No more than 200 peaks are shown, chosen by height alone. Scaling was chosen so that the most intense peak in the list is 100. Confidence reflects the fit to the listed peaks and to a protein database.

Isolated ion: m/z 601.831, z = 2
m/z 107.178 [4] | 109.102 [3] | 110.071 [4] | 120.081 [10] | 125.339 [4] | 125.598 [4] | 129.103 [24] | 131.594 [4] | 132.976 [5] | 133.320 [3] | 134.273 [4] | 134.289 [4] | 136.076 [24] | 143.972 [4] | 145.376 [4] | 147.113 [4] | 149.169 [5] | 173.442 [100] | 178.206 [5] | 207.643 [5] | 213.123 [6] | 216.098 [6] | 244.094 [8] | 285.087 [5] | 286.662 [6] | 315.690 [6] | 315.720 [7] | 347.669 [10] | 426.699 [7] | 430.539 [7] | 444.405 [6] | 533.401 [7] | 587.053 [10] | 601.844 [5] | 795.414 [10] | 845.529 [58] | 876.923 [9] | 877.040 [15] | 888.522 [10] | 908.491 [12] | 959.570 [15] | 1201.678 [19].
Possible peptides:
1. NENPLRALYL	85%
2. anything else	15%
Mods: none
Matched intensity: 28%
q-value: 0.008
Stretches of unproven order: N1-E2, P4-A7, Y9-L10
Peak labels: y_7 845.529, y_8 +N 959.570, b_2 +NE 244.094, b_7 795.414, b_8 +L 908.491, a_2 216.098, imm. Y 136.076

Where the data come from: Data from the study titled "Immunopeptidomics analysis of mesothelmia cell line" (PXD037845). Taxon: Homo sapiens. Enzyme: none (no digestion step). Data were collected on Orbitrap Fusion.